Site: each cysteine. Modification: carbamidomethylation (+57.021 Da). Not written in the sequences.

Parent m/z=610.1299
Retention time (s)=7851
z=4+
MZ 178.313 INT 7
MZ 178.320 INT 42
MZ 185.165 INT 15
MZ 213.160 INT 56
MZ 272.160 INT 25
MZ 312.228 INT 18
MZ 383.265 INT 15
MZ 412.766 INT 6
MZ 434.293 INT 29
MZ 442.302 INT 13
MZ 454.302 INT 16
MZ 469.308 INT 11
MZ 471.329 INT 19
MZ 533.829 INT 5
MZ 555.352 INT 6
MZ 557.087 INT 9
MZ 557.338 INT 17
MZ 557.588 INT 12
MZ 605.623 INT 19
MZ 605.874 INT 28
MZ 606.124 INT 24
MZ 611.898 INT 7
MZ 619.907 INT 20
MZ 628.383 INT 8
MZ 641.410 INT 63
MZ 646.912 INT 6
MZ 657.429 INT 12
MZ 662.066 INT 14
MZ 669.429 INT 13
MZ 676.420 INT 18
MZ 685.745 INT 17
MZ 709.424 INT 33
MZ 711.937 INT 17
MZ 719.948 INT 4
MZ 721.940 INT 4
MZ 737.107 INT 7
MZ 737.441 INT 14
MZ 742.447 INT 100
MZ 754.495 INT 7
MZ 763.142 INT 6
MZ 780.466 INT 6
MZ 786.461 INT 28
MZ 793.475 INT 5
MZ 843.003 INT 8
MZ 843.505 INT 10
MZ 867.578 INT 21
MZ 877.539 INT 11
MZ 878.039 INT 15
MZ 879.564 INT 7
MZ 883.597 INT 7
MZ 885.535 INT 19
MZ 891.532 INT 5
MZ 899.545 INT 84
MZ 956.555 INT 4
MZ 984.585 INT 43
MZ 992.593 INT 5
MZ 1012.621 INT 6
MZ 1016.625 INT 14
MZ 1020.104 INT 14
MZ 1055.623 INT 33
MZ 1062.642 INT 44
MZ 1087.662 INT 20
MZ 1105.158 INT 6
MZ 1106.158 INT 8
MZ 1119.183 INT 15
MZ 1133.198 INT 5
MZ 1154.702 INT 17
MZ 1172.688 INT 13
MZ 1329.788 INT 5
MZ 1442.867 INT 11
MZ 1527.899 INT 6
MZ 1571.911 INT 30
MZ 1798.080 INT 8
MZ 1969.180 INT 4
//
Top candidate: LVVAATPIPHAEILELIKPTLAK 90%
Mods: none | Precursor error: +7.6 ppm | Share of listed intensity explained: 86% | Backbone bonds with an ion: 18 of 22 | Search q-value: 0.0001 | Neutral mass: 2436.490 Da
Annotated peaks: {"657.429": "y6", "883.597": "y8", "442.302": "y8^2+", "619.907": "y11^2+", "719.948": "y13^2+", "628.383": "y17^3+", "992.593": "y18^2+", "662.066": "y18^3+", "685.745": "y19^3+", "709.424": "y20^3+", "742.447": "y21^3+", "557.087": "y21^4+", "641.410": "z6", "754.495": "z7", "867.578": "z8", "434.293": "z8^2+", "611.898": "z11^2+", "676.420": "z12^2+", "711.937": "z13^2+", "780.466": "z14^2+", "885.535": "z16^2+", "984.585": "z18^2+", "1020.104": "z19^2+", "1055.623": "z20^2+", "1105.158": "z21^2+", "737.107": "z21^3+", "213.160": "b2", "312.228": "b3", "383.265": "b4", "454.302": "b5", "555.352": "b6", "471.329": "c5", "669.429": "c7", "879.564": "c9", "1016.625": "c10", "1087.662": "c11", "1329.788": "c13", "1442.867": "c14", "721.940": "c14^2+", "1571.911": "c15", "786.461": "c15^2+", "843.003": "c16^2+", "1798.080": "c17", "899.545": "c17^2+", "1062.642": "c20^2+", "1119.183": "c21^2+", "1154.702": "c22^2+", "1969.180": "z18+1", "185.165": "a2", "605.623": "parent-18^4+", "605.874": "parent-17^4+", "557.338": "y21^4+ 13C", "557.588": "y21^4+ 13C2", "606.124": "parent-17^4+ 13C", "737.441": "z21^3+ 13C", "843.505": "c16^2+ 13C"}

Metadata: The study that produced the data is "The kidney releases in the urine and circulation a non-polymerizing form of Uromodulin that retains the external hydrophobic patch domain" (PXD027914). Sample conditions: organism: Homo sapiens; method: Orbitrap Fusion Lumos, trypsin digest, EThcD. For digestion, trypsin was used. The fragments were produced by EThcD.